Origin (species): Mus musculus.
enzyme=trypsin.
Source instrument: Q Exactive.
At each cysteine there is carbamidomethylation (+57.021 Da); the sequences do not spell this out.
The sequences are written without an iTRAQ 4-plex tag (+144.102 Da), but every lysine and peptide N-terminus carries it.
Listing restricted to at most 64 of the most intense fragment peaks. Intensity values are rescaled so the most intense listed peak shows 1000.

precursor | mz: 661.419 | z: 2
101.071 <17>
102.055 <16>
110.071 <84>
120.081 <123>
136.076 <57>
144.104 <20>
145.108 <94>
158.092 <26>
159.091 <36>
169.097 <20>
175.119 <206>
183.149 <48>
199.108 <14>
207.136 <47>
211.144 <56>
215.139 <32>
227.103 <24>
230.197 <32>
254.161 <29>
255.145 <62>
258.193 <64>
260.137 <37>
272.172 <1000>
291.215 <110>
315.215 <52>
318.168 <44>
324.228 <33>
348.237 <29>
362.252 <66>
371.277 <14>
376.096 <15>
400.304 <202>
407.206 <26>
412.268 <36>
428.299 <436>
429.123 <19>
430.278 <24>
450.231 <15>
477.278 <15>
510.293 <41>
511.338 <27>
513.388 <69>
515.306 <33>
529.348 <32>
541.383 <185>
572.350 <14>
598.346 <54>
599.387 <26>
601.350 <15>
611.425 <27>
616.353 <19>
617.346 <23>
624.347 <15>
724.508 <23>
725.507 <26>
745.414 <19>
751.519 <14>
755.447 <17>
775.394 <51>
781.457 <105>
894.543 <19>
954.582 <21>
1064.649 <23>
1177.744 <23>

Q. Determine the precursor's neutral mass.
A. Computed: 1320.823 Da. Method: (m/z − 1.00728) × 2.

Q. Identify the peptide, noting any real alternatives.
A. LGLIPILADPR - 99%

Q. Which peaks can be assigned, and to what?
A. 175.119 is y1; 272.172 is y2; 781.457 is y7; 894.543 is y8; 1064.649 is y10; 258.193 is b1; 315.215 is b2; 428.299 is b3; 541.383 is b4; 751.519 is b6; 158.092 is y1-NH3; 254.161 is y2-H2O; 255.145 is y2-NH3; 230.197 is a1; 400.304 is a3; 513.388 is a4; 183.149 is internal IP-CO; 211.144 is internal IP; 324.228 is internal LIP; 510.293 is internal PILAD; 145.108 is tag ion

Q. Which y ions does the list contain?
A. y1, y2, y7, y8 and y10.

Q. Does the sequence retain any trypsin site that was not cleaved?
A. The peptide contains none.

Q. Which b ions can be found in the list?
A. b1, b2, b3, b4 and b6.